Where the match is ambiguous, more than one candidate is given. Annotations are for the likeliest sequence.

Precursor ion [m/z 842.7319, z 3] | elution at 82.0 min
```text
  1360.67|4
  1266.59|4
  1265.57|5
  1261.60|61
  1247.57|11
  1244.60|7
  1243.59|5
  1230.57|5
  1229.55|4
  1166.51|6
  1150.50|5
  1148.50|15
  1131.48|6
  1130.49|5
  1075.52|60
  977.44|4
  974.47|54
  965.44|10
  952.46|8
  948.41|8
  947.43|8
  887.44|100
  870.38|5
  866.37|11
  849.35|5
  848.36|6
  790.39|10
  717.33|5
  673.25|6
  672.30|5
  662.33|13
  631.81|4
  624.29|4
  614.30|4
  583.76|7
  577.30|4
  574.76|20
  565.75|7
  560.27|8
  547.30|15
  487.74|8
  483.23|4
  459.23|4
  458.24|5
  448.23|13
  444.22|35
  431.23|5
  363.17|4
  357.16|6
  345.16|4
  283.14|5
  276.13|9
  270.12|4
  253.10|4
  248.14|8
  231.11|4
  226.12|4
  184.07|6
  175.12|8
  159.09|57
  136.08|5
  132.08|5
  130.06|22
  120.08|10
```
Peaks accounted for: imm F = 120.08, imm W = 159.09, y1 = 175.12, int PQ = 226.12, a2 = 248.14, b2 = 276.13, b3-H2O = 345.16, b3 = 363.17, y7++ = 444.22, y3 = 448.23, b4-H2O = 458.24, b4-NH3 = 459.23, y8++ = 487.74, y4 = 547.30, b5-NH3 = 560.27, b5 = 577.30, y5 = 662.33, y6 = 790.39, b7-H2O = 848.36, b7-NH3 = 849.35, b7 = 866.37, y7 = 887.44, b8-H2O = 947.43, b8-NH3 = 948.41, b8 = 965.44, y8 = 974.47, y9 = 1075.52, b10-H2O = 1148.50, b10 = 1166.51, y10-H2O = 1243.59, y10-H2O M+1 = 1244.60, b11-H2O = 1247.57, y10 = 1261.60, b11 = 1265.57, y11 = 1360.67
Sequences that fit: {"QFSITC(cam)EVNSVWTSPQDVC(cam)IR": 0.99}
Elemental formula: C108H168N30O36S2; Calculated monoisotopic mass: 2525.1679 Da; Share of listed intensity explained: 77%; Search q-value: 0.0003

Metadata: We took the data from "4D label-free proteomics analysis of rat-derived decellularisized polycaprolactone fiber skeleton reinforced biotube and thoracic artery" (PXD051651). Species of origin: Rattus norvegicus. The sample: material: decellularized polycaprolactone fiber reinforced biotube. Digestion enzyme: trypsin. The spectra come from Orbitrap Fusion, and fragmentation was by HCD.